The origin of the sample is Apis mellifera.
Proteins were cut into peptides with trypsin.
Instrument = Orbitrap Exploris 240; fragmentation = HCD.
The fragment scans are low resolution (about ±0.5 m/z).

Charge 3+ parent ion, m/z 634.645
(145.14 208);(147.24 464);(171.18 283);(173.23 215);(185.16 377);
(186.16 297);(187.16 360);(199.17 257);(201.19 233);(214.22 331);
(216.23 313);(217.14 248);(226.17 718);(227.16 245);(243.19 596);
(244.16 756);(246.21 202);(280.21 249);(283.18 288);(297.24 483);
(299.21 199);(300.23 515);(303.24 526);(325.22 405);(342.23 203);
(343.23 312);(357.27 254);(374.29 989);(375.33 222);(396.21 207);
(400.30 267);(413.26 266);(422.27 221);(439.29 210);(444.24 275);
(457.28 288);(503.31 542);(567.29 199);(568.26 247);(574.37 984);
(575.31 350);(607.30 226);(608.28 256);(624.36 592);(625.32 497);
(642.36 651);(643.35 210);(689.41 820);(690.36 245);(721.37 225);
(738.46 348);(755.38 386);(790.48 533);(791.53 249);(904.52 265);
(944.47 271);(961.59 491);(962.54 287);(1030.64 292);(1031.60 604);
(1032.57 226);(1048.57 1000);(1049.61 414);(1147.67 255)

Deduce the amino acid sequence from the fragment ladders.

The precursor is at m/z 634.645, its charge is 3+, and its neutral mass is 1900.913 Da.

y ladder from the C-terminus, baseline water + proton = 19.018:
y1 147.24: +128.22 = K/Q
y2 246.21: +98.97 = V
y3 303.24: +57.03 = G
y4 374.29: +71.05 = A
y5 503.31: +129.02 = E
y6 574.37: +71.06 = A
y7 689.41: +115.04 = D
y8 790.48: +101.07 = T
y9 904.52: +114.04 = N
y10 961.59: +57.07 = G
y11 1048.57: +86.98 = S
y12 1147.67: +99.10 = V
Step from the last y ion to MH+: 754.25 = an unread stretch

b ions: N-terminus first, starting mass one proton (1.007):
b2 244.16: +243.15 = a gap consistent with D + K/Q, or E + N, or G + W, or R + S
b3 343.23: +99.07 = V
b4 457.28: +114.05 = N
b6 642.36: +185.08 = a gap consistent with A + N, or G + K/Q
b7 755.38: +113.02 = L/I

The steps fix <gap 243.15>VN<gap 185.08>LVSGNTDAEAGV(K/Q), where a mass stands for residues that they leave open. Leu and Ile weigh the same, so both are written L.

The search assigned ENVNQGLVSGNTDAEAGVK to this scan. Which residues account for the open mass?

243.15 = EN (calculated 243.086)
185.08 = QG (calculated 185.080)
The peptide's calculated mass is 1900.913 Da.

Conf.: very high
Peak labels:
| m/z | ion |
|---|---|
| 1048.57 | y11 |
| 374.29 | y4 |
| 574.37 | y6 |
| 689.41 | y7 |
| 244.16 | b2 |
| 226.17 | b2-H2O |
| 642.36 | b6 |
| 624.36 | b6-H2O |
| 503.31 | y5 |
| 790.48 | y8 |
| 303.24 | y3 |
| 961.59 | y10 |
| 147.24 | y1 |
| 1049.61 | y11 M+1 |
| 325.22 | b3-H2O |
| 755.38 | b7 |
| 575.31 | y6 M+1 |
| 216.23 | a2 |
| 343.23 | b3 |
| 457.28 | b4 |
| 962.54 | y10 M+1 |
| 944.47 | y10-NH3 |
| 904.52 | y9 |
| 1147.67 | y12 |
| 357.27 | y4-NH3 |
| 791.53 | y8 M+1 |
| 568.26 | b5-NH3 |
| 690.36 | y7 M+1 |
| 607.30 | b12++ |
| 375.33 | y4 M+1 |
| 643.35 | b6 M+1 |
| 439.29 | b4-H2O |
| 246.21 | y2 |
| 567.29 | b5-H2O |